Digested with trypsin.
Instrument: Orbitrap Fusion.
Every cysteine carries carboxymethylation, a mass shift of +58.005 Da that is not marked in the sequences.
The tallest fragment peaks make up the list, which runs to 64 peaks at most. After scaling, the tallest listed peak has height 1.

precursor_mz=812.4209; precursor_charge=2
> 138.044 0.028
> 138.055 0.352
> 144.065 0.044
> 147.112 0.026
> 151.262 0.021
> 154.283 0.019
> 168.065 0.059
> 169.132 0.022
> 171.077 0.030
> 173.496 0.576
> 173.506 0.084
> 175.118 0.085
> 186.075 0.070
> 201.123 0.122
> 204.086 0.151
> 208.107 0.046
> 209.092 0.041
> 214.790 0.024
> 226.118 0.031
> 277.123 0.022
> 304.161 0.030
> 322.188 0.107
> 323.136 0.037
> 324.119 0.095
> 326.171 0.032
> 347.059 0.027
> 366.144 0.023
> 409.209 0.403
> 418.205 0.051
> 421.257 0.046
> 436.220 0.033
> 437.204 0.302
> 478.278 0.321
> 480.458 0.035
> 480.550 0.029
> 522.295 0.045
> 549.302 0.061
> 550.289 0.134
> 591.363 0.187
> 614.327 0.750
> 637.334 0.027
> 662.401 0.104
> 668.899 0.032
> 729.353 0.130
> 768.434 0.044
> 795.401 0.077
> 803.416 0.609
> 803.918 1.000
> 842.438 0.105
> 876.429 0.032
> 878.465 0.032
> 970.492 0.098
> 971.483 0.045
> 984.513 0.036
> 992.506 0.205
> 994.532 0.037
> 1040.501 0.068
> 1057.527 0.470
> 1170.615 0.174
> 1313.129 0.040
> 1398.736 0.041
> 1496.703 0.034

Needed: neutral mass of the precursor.
The calculation (m/z − 1.00728) × 2 returns 1622.827 Da.

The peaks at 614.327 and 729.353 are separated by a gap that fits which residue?
A gap of 115.026 fits aspartate (D), residue mass 115.027.

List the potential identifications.
QPDIISQLDPVNER (99%)

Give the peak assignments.
175.118	y1
201.123	int. IS
208.107	b2-H2O
209.092	b2-NH3
226.118	b2
304.161	y2
323.136	b3-H2O
324.119	b3-NH3
326.171	int. PDI
418.205	y3
436.220	b4-H2O
437.204	b4-NH3
549.302	b5-H2O
550.289	b5-NH3
614.327	y5
729.353	y6
803.416	parent-H2O^2
803.918	parent-NH3^2
842.438	y7
878.465	b8-NH3
970.492	y8
992.506	b9-H2O
1040.501	y9-NH3
1057.527	y9
1170.615	y10
1398.736	y12

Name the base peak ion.
m/z 803.918 is parent-NH3^2: the whole peptide after loss of ammonia.

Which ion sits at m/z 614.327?
Peak at m/z 614.327, assigned y5: the last 5 residues (PVNER), charge 1+.